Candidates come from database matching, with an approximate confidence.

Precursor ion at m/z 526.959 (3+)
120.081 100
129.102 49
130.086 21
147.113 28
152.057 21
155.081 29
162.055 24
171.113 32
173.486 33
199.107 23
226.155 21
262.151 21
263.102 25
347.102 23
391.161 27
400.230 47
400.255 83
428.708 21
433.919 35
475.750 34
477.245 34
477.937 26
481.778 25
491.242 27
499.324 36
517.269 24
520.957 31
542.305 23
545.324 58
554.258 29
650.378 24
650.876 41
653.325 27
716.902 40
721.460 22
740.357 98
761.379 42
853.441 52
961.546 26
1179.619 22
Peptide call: FDQVKPEHVVPGVK [secure]
Mods: none | Share of listed intensity explained: 41% | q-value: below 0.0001 | From protein: oligopeptidase A (CHLRE_13g572900v5, A0A2K3CZT0) | Position in protein: 100-113 | Species: Chlamydomonas reinhardtii | Observed mass: 1577.855 Da
Peak assignments:
Imm-F	120.08
y4+	400.26
y10++	545.32
y1-H2O+	129.10
y5+	499.32
p-H2O+++	520.96
y1+	147.11
b3+	391.16
b8++	491.24
y9+	961.55
y13+++	477.94
b2+	263.10
y12-NH3++	650.38
b10+	1179.62
y1-NH3+	130.09
Likely co-fragmented peptide: TPLSVYESR, 2+, precursor 526.27. Ions: b2+ 199.11, y2+ 262.15, y4+ 554.26, y5+ 653.33, y6+ 740.36, y7+ 853.44

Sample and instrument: The material is from Chlamydomonas reinhardtii. Sample details: material: soluble secretome of mating gametes; extract: SDS-PAGE gel slice, tryptic digest. The enzyme used for digestion was trypsin. Analysis was carried out on Orbitrap Fusion.